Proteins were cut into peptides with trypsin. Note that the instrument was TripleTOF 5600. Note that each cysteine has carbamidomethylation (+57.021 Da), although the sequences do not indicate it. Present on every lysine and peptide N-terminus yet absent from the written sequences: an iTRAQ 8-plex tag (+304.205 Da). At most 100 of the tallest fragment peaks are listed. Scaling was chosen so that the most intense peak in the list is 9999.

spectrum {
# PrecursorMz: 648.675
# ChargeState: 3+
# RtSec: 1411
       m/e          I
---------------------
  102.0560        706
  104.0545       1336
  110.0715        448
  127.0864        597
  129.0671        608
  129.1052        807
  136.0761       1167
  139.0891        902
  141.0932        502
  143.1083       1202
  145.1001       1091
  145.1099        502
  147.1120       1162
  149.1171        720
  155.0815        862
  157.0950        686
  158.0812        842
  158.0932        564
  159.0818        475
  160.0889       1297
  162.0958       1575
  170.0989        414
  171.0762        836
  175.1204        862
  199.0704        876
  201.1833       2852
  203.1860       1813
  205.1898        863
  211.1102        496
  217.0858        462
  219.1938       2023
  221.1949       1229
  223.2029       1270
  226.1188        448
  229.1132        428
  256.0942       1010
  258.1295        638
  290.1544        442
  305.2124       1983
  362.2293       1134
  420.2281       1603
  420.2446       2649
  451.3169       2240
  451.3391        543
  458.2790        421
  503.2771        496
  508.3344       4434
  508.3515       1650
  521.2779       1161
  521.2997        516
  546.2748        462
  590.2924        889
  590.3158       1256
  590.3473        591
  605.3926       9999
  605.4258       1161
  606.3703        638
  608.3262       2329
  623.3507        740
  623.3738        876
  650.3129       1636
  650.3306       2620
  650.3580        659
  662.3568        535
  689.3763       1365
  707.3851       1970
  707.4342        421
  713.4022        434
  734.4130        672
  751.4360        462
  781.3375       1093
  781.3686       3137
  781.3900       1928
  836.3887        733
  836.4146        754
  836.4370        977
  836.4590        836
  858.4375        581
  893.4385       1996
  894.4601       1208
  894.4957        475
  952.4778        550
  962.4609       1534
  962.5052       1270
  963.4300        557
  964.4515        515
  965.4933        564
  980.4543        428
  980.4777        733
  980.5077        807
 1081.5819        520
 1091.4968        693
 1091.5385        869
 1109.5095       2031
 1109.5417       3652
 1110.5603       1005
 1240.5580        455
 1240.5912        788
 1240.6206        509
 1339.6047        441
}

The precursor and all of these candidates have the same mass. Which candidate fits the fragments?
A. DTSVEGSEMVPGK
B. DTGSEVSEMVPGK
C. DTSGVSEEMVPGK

A
The matched b and y ions number 12 for A, 9 for B and 9 for C.

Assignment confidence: secure, 99%
Fragment ions:
- y1, 451.3169
- y2, 508.3344
- y3, 605.3926
- b1, 420.2446
- b2, 521.2779
- b3, 608.3262
- b4, 707.3851
- b5, 836.4370
- b6, 893.4385
- b7, 980.4777
- b8, 1109.5417
- b9, 1240.5580
- b2-H2O, 503.2771
- b3-H2O, 590.3158
- b4-H2O, 689.3763
- b7-H2O, 962.4609
- b8-H2O, 1091.4968
- imm E, 102.0560
- imm M, 104.0545
- cleaved tag, 305.2124